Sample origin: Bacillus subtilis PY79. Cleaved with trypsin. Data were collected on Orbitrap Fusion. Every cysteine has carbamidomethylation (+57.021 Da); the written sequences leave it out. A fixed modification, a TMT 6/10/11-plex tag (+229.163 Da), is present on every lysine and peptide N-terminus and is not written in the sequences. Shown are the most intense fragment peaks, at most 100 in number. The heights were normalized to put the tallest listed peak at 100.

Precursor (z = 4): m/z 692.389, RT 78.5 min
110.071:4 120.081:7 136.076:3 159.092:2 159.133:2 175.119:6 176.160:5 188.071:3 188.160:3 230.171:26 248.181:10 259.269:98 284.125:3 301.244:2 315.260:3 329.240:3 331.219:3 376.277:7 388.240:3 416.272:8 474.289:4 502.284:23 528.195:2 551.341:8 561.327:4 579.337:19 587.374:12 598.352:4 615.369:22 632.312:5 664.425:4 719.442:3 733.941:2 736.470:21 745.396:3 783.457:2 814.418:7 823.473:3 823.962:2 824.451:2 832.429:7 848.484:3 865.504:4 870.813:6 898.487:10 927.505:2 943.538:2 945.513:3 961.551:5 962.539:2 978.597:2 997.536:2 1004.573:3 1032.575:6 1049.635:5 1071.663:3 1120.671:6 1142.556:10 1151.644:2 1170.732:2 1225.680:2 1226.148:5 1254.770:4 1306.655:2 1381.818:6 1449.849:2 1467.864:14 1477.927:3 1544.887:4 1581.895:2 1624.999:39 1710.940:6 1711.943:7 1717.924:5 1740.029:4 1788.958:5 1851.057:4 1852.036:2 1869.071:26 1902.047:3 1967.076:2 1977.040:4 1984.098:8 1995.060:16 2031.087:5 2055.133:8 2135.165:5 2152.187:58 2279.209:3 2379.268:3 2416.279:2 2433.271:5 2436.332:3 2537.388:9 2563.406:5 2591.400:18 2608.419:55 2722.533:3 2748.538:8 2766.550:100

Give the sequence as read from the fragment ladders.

Precursor record: m/z 692.389 | charge 4+ | neutral mass 2765.527 Da.

Beginning at water plus a proton (19.018), read the y ions from the C-terminus:
y1 175.119: +156.101 = R
y ion 736.470: +561.351 = unidentified residues
y ion 865.504: +129.034 = E
y ion 978.597: +113.093 = L/I
y ion 1049.635: +71.038 = A
y ion 1120.671: +71.036 = A
y ion 1477.927: +357.256 = K(+229.16)
y ion 1624.999: +147.072 = F
y ion 1740.029: +115.030 = D
y ion 1869.071: +129.042 = E
y ion 1984.098: +115.027 = D
y ion 2055.133: +71.035 = A
y ion 2152.187: +97.054 = P
y ion 2436.332: +284.145 = maybe F + H, or Q + R; order not shown
The gap from the last y ion to the whole peptide (MH+) is 330.20, which corresponds to T with the terminal +229.16

b-ion series, N-terminus onward, starting at 1.007 (a proton):
b1 331.219: +330.212 = T with the terminal +229.16
b2 388.240: +57.021 = G
b3 502.284: +114.044 = N
b4 615.369: +113.085 = L/I
b6 783.457: +168.088 = maybe A + P; order not shown
b7 898.487: +115.030 = D
b9 1142.556: +244.069 = maybe D + E, or M(+15.99) + P; order not shown
b ion 1717.924: +575.368 = unidentified residues
b ion 1788.958: +71.034 = A
b ion 1902.047: +113.089 = L/I
b ion 2031.087: +129.040 = E

Putting the steps together: TGNLPADEDFKAALE<gap 561.351>R. This is not a full sequence. Read L as L or I.

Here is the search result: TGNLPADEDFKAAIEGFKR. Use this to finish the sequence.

Gap 561.351 -> GFK[TMT6plex] (561.348)
The whole peptide comes to 2765.532 Da, against 2765.527 measured.

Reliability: 99%
Peak labels: [(120.08, "imm. F"), (175.12, "y1"), (230.17, "intact tag"), (284.13, "int(PAD)"), (331.22, "b1"), (388.24, "b2"), (474.29, "a3"), (502.28, "b3"), (528.20, "int(PADED)"), (587.37, "a4"), (615.37, "b4"), (719.44, "y4-NH3"), (736.47, "y4"), (783.46, "b6"), (848.48, "y5-NH3"), (865.50, "y5"), (898.49, "b7"), (978.60, "y6"), (1049.64, "y7"), (1120.67, "y8"), (1142.56, "b9"), (1477.93, "y9"), (1625.00, "y10"), (1717.92, "b12"), (1740.03, "y11"), (1788.96, "b13"), (1851.06, "y12-H2O"), (1852.04, "y12-NH3"), (1869.07, "y12"), (1902.05, "b14"), (1967.08, "y13-NH3"), (1984.10, "y13"), (2031.09, "b15"), (2055.13, "y14"), (2135.17, "y15-NH3"), (2152.19, "y15"), (2436.33, "y18"), (2766.55, "p")]